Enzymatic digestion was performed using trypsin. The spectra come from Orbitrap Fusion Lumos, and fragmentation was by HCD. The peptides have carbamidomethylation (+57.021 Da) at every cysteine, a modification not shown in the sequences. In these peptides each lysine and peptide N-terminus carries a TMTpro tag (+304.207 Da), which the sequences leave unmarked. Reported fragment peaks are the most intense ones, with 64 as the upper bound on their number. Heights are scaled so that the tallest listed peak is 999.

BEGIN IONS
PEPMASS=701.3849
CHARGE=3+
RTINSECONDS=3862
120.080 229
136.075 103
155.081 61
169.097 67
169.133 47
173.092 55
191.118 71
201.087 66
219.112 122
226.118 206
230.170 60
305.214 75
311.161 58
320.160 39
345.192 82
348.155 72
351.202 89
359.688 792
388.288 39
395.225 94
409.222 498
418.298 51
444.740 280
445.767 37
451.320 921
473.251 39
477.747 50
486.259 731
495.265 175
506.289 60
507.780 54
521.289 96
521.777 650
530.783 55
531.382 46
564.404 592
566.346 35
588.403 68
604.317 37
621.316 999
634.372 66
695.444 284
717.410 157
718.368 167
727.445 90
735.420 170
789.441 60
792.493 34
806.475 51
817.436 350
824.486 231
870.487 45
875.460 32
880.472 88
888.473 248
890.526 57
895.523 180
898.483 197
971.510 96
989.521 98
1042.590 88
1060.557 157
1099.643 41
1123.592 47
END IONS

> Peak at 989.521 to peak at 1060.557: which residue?
Gap: 71.036 | Match: alanine (A) | Residue mass: 71.037

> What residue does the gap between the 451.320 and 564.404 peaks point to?
The spacing comes out at 113.084. That corresponds to leucine or isoleucine (L/I), residue mass 113.084.

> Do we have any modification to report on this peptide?
No, none.

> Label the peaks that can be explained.
621.316 = b3; 451.320 = y1; 564.404 = y2; 817.436 = b5; 695.444 = y3; 888.473 = b6; 824.486 = y4; 120.080 = imm(F); 895.523 = y5; 718.368 = b4; 1060.557 = b8; 219.112 = int(AF); 989.521 = b7; 971.510 = b7-H2O; 1042.590 = y6; 305.214 = intact tag; 348.155 = int(FAE); 191.118 = int(AF-CO); 201.087 = int(AE); 155.081 = int(AT-H2O); 789.441 = a5; 506.289 = b2; 173.092 = int(AT); 806.475 = y4-H2O; 320.160 = int(TAF)

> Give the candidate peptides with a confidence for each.
SNDPVATAFAEMLK
Probability correct: 99%
Other possibilities: none

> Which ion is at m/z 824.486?
The ion y4 accounts for m/z 824.486: the last 4 residues (EMLK), charge 1+.